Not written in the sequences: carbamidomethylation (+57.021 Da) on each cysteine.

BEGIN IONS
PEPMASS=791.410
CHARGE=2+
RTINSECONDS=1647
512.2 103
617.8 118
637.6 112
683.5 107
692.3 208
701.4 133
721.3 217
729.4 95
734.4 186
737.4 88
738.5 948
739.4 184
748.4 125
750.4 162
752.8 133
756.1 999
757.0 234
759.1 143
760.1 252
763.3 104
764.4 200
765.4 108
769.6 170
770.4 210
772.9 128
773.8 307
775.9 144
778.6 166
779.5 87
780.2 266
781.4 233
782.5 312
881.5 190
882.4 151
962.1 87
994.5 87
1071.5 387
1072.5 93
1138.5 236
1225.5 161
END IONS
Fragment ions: 692.3: y15++, 701.4: b8, 763.3: y8-NH3, 780.2: y8, 782.5: precursor-H2O++, 881.5: y9, 994.5: y10, 1138.5: y12, 1225.5: y13
Leading candidate: VVGTSGSLTGYAGGIDK
Estimated confidence: good
Lower-ranked matches: none in contention
Mods: none | Elemental formula: C68H112N18O25 | Cleavages seen: 6 of 16 | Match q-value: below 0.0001 | Order not shown by the fragments: G3-T4, G6-S7, G10-K17

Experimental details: The sample material stems from Eubacterium limosum. Conditions of this sample: strain: ATCC 8486; genome: CP019962.1; material: cells; treatment: gamma-butyrobetaine as growth substrate; dose: 50 mM; medium: defined anaerobic low salt medium. Protease: trypsin. The instrument in this experiment was Orbitrap Fusion. Fragment masses are of low resolution, good to about 0.5 m/z.